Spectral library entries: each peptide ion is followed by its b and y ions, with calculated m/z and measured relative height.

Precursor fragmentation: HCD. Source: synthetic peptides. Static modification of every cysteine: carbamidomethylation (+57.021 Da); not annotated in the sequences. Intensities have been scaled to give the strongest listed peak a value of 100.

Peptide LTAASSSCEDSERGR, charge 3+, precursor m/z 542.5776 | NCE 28
215.139	18	b2
286.176	2	b3
302.662	1	y5(2+)
357.213	1	b4
504.712	1	y8(2+)
548.228	3	y9(2+)
591.744	9	y10(2+)
604.316	1	y5
635.260	29	y11(2+)
670.778	28	y12(2+)
697.796	1	b13(2+)
706.297	100	y13(2+)
756.821	30	y14(2+)

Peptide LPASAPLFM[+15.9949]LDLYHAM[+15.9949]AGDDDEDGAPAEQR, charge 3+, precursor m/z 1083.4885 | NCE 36
175.119	19	y1
211.144	45	b2
282.181	10	b3
303.178	28	y2
369.213	18	b4
432.220	4	y3
440.250	4	b5
600.310	35	y5
671.347	5	y6
728.369	100	y7
843.396	10	y8
972.438	26	y9
1087.465	17	y10
1202.492	16	y11
1373.604	4	b26(2+)
1374.540	16	y13
1445.578	14	y14
1592.613	4	y15

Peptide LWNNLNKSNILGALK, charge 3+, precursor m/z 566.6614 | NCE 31
147.113	11	y1
251.173	1	y5(2+)
260.197	10	y2
300.171	28	b2
307.715	1	y6(2+)
331.234	3	y3
388.255	20	y4
414.214	3	b3
472.300	3	y9(2+)
485.759	1	b8(2+)
501.340	21	y5
528.257	3	b4
529.322	10	y10(2+)
542.780	2	b9(2+)
585.864	9	y11(2+)
599.322	1	b10(2+)
614.424	7	y6
641.341	2	b5
642.885	19	y12(2+)
655.864	1	b11(2+)
699.907	100	y13(2+)
728.466	7	y7
755.383	1	b6
776.436	2	b14(2+)
792.946	40	y14(2+)
815.499	17	y8
883.478	1	b7
943.594	5	y9
1057.636	9	y10
1084.553	2	b9
1170.720	3	y11
1197.637	1	b10
1438.780	1	b13

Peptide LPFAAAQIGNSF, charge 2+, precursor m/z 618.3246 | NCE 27
166.086	100	y1
211.144	16	b2
253.118	54	y2
500.287	11	b5
571.324	17	b6
699.382	44	b7
812.466	25	b8
869.488	18	b9
983.531	16	b10
1070.563	16	b11

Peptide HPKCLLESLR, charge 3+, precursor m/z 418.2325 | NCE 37
175.119	61	y1
188.121	1	y3(2+)
235.119	36	b2
262.126	9	b4(2+)
288.203	12	y2
318.668	4	b5(2+)
363.214	4	b3
375.235	61	y3
504.278	100	y4
509.789	2	y8(2+)
523.245	5	b4
558.316	2	y9(2+)
617.362	47	y5
636.329	7	b5
730.446	15	y6
890.476	26	y7
1018.571	4	y8

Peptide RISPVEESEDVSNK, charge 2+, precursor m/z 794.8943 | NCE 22
147.113	14	y1
261.156	19	y2
348.188	49	y3
357.224	7	b3
447.256	100	y4
553.346	11	b5
562.283	16	y5
571.770	9	b10(2+)
621.304	8	b11(2+)
682.388	19	b6
778.358	16	y7
811.431	24	b7
907.400	15	y8
1027.505	16	b9
1142.532	91	b10
1232.564	7	y11
1241.601	44	b11
1442.676	20	b13

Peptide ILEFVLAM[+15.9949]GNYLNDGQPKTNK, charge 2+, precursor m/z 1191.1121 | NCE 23
227.175	6	b2
261.156	10	y2
356.218	7	b3
362.203	16	y3
503.286	10	b4
587.351	100	y5
602.355	41	b5
715.439	20	b6
772.431	78	y7
786.476	21	b7
887.458	18	y8
890.438	22	y16(2+)
933.511	18	b8
939.973	17	y17(2+)
990.533	7	b9
1001.501	24	y9
1013.507	31	y18(2+)
1078.028	22	y19(2+)
1104.576	7	b10
1114.585	20	y10
1118.059	7	b20(2+)
1267.639	15	b11
1277.648	12	y11
1380.723	9	b12
1448.713	37	y13
1494.766	9	b13
1595.748	29	y14
1609.793	27	b14
1666.785	45	y15
1666.815	45	b15
1779.869	25	y16
1794.873	20	b16

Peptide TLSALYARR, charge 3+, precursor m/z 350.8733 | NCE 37
175.119	100	y1
201.632	3	y3(2+)
215.139	7	b2
283.164	14	y4(2+)
339.706	21	y5(2+)
375.224	20	y6(2+)
402.257	11	y3
418.741	57	y7(2+)
475.283	5	y8(2+)
565.320	21	y4
678.405	8	y5
749.442	3	y6
836.474	3	y7

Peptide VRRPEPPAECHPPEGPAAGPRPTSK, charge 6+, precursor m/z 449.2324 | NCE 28
147.113	7	y1
234.145	3	y2
245.814	1	b6(3+)
319.690	14	b5(2+)
327.854	24	y10(3+)
343.203	12	y6(2+)
346.861	3	y11(3+)
368.217	17	b6(2+)
371.714	19	y7(2+)
407.233	43	y8(2+)
432.245	2	y4
442.751	39	y9(2+)
443.888	21	b11(3+)
452.262	8	b8(2+)
454.577	2	y14(3+)
476.238	8	b12(3+)
491.277	9	y10(2+)
500.264	1	y15(3+)
508.589	2	b13(3+)
516.783	5	b9(2+)
519.788	7	y11(2+)
551.604	19	b14(3+)
570.611	100	b15(3+)
584.309	2	y12(2+)
596.621	2	y17(3+)
596.798	7	b10(2+)
602.962	2	b16(3+)
620.300	2	y18(3+)
626.641	10	b17(3+)
632.836	2	y13(2+)
665.328	41	b11(2+)
681.362	6	y14(2+)
685.399	4	y6
742.421	5	y7
813.458	2	y8

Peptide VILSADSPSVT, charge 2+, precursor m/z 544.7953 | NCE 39
120.066	93	y1
213.160	100	b2
219.134	18	y2
306.166	1	y3
326.244	20	b3
403.219	15	y4
413.276	12	b4
484.313	4	b5
490.251	2	y5
599.340	11	b6
686.372	10	b7
783.425	1	b8
969.525	1	b10

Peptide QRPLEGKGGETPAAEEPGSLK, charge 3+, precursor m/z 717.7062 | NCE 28
147.113	19	y1
285.167	27	b2
462.257	9	b9(2+)
499.761	64	y10(2+)
501.303	55	y5
526.778	16	b10(2+)
550.285	12	y11(2+)
577.302	58	b11(2+)
624.346	25	b5
630.346	12	y6
661.347	12	b13(2+)
681.368	13	b6
759.388	16	y7
764.386	9	y16(2+)
809.463	8	b7
825.908	40	b16(2+)
830.425	21	y8
901.463	21	y9
933.976	9	y19(2+)
946.461	8	b19(2+)
998.515	100	y10
1052.548	8	b10
1099.563	15	y11
1153.596	19	b11
1342.649	10	y14

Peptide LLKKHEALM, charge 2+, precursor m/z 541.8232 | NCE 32
150.058	44	y1
227.175	26	b2
242.186	9	b4(2+)
263.142	41	y2
375.237	5	b6(2+)
410.756	76	b7(2+)
428.739	41	y7(2+)
467.298	100	b8(2+)
483.365	6	b4
485.281	46	y8(2+)
600.281	30	y5
728.376	28	y6
749.467	14	b6
820.504	62	b7
856.471	65	y7
933.588	13	b8
969.555	12	y8

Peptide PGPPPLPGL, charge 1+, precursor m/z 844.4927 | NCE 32
155.081	13	b2
252.134	14	b3
286.176	19	y3
349.187	24	b4
399.260	2	y4
446.240	7	b5
496.313	5	y5
559.324	51	b6
593.366	69	y6
656.377	4	b7
690.419	100	y7
713.398	2	b8
747.440	10	y8

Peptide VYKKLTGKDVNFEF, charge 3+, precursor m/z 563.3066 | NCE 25
166.086	100	y1
263.139	6	b2
295.129	6	y2
316.710	1	b5(2+)
367.234	1	b6(2+)
391.234	1	b3
442.197	2	y3
517.306	4	b9(2+)
519.329	2	b4
556.240	1	y4
566.840	8	b10(2+)
623.861	18	b11(2+)
632.413	3	b5
649.343	1	y11(2+)
697.396	42	b12(2+)
713.390	6	y12(2+)
733.461	3	b6
761.917	64	b13(2+)
794.922	3	y13(2+)
918.577	1	b8
955.452	1	y8
1033.604	1	b9